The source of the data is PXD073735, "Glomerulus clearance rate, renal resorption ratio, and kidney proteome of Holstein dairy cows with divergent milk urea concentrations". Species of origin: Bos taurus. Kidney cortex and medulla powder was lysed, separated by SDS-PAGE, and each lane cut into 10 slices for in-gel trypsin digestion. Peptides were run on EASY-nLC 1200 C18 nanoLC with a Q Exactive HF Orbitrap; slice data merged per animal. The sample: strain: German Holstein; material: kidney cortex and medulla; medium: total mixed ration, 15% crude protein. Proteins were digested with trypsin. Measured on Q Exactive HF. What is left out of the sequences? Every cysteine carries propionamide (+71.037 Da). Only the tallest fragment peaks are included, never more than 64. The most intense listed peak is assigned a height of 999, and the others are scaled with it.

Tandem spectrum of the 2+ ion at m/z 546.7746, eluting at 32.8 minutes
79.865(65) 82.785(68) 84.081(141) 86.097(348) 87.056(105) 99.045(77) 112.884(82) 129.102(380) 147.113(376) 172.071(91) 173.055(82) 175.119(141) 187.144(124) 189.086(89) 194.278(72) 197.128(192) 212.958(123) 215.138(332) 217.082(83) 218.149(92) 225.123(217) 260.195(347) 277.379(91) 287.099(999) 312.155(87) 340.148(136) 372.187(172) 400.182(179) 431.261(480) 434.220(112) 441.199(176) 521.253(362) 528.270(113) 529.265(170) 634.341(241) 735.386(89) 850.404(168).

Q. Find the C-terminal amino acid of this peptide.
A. K (lysine).

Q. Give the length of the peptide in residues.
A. 10 residues in total.

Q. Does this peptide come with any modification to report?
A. Modifications to report: none.

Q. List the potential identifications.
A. ELDTLSSEAK - very high, 99%

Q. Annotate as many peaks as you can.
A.
84.081 Imm-K-NH3
86.097 Imm-L/I
129.102 y1-H2O
147.113 y1
215.138 a2
218.149 y2
225.123 b2-H2O
340.148 b3-H2O
434.220 y4
441.199 b4-H2O
521.253 y5
634.341 y6
735.386 y7
850.404 y8